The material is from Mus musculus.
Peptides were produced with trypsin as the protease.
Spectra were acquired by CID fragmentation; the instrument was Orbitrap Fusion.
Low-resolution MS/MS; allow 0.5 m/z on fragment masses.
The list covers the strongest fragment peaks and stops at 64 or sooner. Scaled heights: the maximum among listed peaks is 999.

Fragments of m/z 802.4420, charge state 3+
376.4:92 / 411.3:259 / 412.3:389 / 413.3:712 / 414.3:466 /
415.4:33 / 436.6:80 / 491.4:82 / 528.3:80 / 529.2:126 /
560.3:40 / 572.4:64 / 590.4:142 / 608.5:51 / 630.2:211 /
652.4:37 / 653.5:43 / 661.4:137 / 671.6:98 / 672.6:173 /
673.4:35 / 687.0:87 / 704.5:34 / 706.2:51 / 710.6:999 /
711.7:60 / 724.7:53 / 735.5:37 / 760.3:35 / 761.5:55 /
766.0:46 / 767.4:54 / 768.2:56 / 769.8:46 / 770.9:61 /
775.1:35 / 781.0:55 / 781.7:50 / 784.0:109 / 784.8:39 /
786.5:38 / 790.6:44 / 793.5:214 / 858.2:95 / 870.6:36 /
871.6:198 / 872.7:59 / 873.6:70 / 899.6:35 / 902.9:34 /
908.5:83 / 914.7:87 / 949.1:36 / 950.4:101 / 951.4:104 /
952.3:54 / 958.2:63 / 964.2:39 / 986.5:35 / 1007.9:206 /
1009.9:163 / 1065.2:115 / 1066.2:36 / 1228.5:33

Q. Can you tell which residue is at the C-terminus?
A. K = lysine.

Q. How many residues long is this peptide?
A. Residues: 17.

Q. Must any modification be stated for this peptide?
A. Yes. Modification entry: a TMT 6/10/11-plex tag on K10 and a TMT 6/10/11-plex tag on K17.

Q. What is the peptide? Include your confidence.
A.
* EFPGFLENQK(+229.16)DPLAVDK(+229.16) (prob. 99%)

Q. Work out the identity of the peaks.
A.
  376.4 y1
  491.4 y2
  590.4 y3
  661.4 y4
  871.6 y6
  986.5 y7
  672.6 y8^2
  793.5 y10^2
  858.2 y11^2
  914.7 y12^2
  1065.2 y15^2
  768.2 b11^2
  908.5 b14^2
  958.2 b15^2
  413.3 b4-H2O
  560.3 b5-H2O
  710.6 b10^2 or y15^3
  872.7 y6+i

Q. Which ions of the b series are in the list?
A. b11, b14 and b15.